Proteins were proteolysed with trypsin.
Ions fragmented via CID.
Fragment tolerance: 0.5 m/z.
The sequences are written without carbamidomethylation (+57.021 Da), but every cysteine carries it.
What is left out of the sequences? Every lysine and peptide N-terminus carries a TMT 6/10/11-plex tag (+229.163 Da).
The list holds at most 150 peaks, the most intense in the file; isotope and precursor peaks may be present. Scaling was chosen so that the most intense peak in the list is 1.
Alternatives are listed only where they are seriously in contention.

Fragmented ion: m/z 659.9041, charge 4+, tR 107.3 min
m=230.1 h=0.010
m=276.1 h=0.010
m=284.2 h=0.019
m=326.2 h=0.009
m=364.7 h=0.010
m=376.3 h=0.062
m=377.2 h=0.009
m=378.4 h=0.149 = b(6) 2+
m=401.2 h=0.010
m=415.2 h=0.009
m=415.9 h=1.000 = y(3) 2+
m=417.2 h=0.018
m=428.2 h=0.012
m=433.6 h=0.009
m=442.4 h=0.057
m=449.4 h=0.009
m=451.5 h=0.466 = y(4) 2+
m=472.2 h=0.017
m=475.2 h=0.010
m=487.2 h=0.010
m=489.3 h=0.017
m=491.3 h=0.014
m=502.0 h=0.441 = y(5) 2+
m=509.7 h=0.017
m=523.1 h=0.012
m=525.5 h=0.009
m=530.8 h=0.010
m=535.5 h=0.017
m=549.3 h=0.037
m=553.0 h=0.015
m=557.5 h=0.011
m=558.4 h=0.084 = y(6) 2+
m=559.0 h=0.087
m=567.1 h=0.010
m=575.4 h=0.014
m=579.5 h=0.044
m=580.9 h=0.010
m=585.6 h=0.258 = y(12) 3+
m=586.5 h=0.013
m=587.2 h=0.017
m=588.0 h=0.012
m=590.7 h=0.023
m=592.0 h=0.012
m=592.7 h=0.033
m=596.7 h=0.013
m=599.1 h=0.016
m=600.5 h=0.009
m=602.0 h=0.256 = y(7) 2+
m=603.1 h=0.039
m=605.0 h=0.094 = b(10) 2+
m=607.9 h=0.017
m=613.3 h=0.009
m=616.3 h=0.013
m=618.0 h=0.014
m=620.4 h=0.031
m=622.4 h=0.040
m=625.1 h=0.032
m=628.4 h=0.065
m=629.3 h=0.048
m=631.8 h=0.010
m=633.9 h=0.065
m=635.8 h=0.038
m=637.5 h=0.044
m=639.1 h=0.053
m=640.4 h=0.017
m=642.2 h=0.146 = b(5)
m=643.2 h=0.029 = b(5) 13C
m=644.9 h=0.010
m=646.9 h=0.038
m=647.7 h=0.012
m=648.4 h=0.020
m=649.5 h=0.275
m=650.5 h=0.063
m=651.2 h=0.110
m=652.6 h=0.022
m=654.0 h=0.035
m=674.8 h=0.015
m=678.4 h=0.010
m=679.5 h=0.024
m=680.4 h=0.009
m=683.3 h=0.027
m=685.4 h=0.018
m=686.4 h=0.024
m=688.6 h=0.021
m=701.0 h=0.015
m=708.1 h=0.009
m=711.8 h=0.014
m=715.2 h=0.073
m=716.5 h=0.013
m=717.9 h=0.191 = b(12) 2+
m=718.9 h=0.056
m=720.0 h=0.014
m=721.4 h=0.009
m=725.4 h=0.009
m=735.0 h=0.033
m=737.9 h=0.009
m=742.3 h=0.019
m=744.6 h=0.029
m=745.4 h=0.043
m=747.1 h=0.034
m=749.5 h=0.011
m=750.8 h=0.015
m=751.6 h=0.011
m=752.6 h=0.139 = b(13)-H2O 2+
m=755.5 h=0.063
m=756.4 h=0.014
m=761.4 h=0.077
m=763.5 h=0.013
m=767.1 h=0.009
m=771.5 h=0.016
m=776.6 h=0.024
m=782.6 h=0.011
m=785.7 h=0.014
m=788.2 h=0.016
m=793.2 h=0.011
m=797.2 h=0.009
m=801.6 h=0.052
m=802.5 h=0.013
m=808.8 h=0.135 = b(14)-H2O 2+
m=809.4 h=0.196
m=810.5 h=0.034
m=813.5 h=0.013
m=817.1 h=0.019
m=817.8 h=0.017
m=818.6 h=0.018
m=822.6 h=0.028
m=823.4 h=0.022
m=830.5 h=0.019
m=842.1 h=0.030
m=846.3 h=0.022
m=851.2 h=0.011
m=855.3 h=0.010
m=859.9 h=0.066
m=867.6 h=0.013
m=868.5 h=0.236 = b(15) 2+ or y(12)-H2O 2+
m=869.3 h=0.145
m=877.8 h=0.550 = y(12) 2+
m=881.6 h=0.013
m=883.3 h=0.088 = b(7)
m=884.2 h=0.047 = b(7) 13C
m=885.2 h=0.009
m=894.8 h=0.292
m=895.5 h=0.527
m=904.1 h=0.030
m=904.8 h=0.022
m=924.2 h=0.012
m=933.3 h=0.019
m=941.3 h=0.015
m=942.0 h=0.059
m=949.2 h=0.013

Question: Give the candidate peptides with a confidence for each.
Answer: GNPSGIQPDLLISLTAPKK, probability 0.99

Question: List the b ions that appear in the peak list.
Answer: b5, b6, b7, b10 and b12.

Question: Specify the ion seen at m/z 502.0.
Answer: The peak at m/z 502.0 is y(5) 2+: the last 5 residues (TAPKK), charge 2+.

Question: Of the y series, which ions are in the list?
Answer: y3, y4, y5, y6, y7 and y12.

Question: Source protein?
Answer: NAD(P)H-hydrate epimerase (Naxe, Q8K4Z3), residues 222 to 240.